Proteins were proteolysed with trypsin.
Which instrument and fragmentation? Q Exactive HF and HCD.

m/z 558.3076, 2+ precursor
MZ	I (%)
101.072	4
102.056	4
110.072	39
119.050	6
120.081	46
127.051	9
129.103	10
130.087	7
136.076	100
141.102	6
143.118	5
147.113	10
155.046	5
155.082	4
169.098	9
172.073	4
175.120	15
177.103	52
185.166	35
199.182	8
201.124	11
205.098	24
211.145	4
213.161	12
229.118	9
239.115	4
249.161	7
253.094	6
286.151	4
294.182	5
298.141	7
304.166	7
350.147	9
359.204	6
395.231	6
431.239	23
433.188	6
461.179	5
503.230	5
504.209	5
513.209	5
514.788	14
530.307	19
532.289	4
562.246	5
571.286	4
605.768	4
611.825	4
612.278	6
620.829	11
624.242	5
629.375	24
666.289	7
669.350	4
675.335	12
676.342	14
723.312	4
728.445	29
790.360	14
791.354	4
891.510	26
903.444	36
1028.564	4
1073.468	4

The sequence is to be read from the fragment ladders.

Taking the precursor at m/z 558.3076 with its charge of 2+, we get a neutral mass of 1114.601 Da.

The y series is read from the C-terminus and starts from water plus a proton (19.018):
y1 175.120: +156.102 = R
y2 304.166: +129.046 = E
y4 562.246: +258.080 = possibly E + E
y5 675.335: +113.089 = L/I
y6 790.360: +115.025 = D
y7 903.444: +113.084 = L/I
Intact peptide (MH+) less the final y ion: 212.16 = a gap, perhaps L/I + V

These steps get as far as [212.16]LDL[258.080]ER, leaving the gaps open. Read L as L or I.

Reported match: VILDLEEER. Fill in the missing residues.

212.16: VI, 212.152 by calculation
258.080: EE, 258.085 by calculation
The whole peptide comes to 1114.587 Da, against 1114.601 measured.

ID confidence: 90%
Peak labels: y(7) = 903.444, a(2) = 185.166, y(1) = 175.120, y(6) = 790.360, b(2) = 213.161, y(5) = 675.335, y(2) = 304.166, y(4) = 562.246, Imm-E = 102.056, y(2)-H2O = 286.151
Likely co-fragmented peptide: GFVEPDHYVVVGAQR (3+), giving b(2) = 205.098, y(4) = 431.239, y(5) = 530.307, y(6) = 629.375, y(7) = 728.445, y(8) = 891.510, y(9) = 1028.564